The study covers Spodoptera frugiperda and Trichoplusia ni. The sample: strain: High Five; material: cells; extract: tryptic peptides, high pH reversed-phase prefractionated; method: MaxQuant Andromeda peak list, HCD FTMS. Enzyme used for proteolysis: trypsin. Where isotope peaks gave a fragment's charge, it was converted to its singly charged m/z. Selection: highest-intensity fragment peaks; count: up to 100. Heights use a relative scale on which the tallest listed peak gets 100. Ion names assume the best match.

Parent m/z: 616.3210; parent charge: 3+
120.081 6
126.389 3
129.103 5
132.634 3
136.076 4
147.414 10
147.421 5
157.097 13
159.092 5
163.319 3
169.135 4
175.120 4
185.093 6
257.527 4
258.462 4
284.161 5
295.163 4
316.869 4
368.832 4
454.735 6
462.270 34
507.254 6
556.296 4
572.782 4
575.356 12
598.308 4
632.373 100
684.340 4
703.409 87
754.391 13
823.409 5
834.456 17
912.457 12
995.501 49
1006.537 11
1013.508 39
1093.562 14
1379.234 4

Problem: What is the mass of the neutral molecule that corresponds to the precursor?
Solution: Taking the proton mass 1.00728 off the m/z and then multiplying by 3 gives 1845.941 Da.

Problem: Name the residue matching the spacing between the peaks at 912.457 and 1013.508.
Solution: The residue matching the gap of 101.051 is threonine (T), residue mass 101.048.

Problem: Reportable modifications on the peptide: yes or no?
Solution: No modifications to list.

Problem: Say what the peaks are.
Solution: 175.120 (y1 +R); 462.270 (y4 +STV); 575.356 (y5 +L); 632.373 (y6 +G); 703.409 (y7 +A); 834.456 (y8 +M); 1006.537 (y10 +AT); 1093.562 (y11 +S); 185.093 (b2 +SP); 284.161 (b3 +V); 754.391 (b7); 912.457 (b9 +SA); 1013.508 (b10 +T); 507.254 (b10 2+); 572.782 (b11 2+ +M); 823.409 (b8-H2O); 995.501 (b10-H2O); 684.340 (b14-H2O 2+); 157.097 (a2); 120.081 (immonium F)

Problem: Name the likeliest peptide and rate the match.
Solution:
- SPVFSHVSATMAGLSTVR | very high

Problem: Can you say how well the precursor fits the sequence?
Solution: Calculation gives m/z 616.3208, hence an error of +0.2 ppm.